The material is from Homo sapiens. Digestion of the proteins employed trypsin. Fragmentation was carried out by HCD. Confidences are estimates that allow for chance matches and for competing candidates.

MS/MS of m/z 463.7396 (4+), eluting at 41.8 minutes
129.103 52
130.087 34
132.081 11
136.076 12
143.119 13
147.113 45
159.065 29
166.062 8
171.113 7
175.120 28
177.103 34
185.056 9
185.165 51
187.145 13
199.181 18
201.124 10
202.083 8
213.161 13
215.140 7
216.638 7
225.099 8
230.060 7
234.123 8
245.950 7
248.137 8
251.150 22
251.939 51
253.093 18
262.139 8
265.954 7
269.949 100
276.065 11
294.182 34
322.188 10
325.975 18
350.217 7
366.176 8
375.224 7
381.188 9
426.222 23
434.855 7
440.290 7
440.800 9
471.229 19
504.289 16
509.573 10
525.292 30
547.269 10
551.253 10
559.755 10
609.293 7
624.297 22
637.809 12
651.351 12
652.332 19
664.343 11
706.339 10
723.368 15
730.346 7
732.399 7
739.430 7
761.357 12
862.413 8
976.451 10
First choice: VLLDHGAGINTHSNEFK [0.99]
PTMs: none
Chemical formula: C81H126N24O26
Theoretical neutral mass: 1850.9275 Da
Precursor error: +1.0 ppm
Matched intensity: 34%
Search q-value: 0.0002
Organism: Homo sapiens
Neutral mass: 1850.929 Da
Order not shown by the fragments: V1-L2, A7-I9, S13-E15
Fragment matches: 129.103 -> y1-H2O, 130.087 -> y1-NH3, 147.113 -> y1, 185.165 -> a2, 213.161 -> b2, 294.182 -> y2, 366.176 -> internal-LDH, 381.188 -> y6(2+), 471.229 -> y13(3+), 509.573 -> y14(3+), 547.269 -> y15(3+), 609.293 -> y11(2+), 624.297 -> y5, 637.809 -> y12(2+), 706.339 -> y13(2+), 761.357 -> y6, 862.413 -> y7, 976.451 -> y8